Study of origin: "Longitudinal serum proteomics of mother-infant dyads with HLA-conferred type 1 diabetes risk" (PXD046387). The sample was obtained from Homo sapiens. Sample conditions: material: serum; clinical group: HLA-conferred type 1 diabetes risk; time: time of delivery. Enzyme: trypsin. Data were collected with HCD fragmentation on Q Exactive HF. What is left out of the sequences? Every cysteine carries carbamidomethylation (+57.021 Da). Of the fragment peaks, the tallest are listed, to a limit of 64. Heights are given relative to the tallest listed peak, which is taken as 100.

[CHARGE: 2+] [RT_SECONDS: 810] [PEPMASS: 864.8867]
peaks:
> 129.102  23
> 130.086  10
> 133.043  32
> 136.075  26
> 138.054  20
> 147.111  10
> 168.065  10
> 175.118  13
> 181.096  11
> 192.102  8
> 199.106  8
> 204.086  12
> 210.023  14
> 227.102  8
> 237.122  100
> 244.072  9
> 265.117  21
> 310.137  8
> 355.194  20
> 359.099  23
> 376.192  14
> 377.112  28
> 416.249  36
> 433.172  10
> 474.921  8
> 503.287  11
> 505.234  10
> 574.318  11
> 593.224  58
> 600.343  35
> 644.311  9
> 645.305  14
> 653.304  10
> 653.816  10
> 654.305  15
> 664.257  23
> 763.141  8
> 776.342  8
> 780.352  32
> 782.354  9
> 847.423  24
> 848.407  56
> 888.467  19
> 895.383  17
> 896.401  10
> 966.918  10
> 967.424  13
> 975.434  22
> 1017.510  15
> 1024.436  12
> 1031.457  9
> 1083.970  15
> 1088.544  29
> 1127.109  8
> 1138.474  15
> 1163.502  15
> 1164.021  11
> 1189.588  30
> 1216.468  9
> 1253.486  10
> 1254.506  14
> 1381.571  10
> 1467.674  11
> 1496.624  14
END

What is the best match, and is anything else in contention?
CTDYTAECKPQVTR
Match probability: 99%

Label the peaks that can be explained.
y5+: 600.343
a1+: 133.043
y10+: 1189.588
y9+: 1088.544
b3+: 377.112
immonium Y: 136.075
b3-H2O+: 359.099
y7+: 888.467
y8+: 1017.510
y1+: 175.118
y4+: 503.287
y12+: 1467.674
b2-H2O+: 244.072
y13-NH3++: 776.342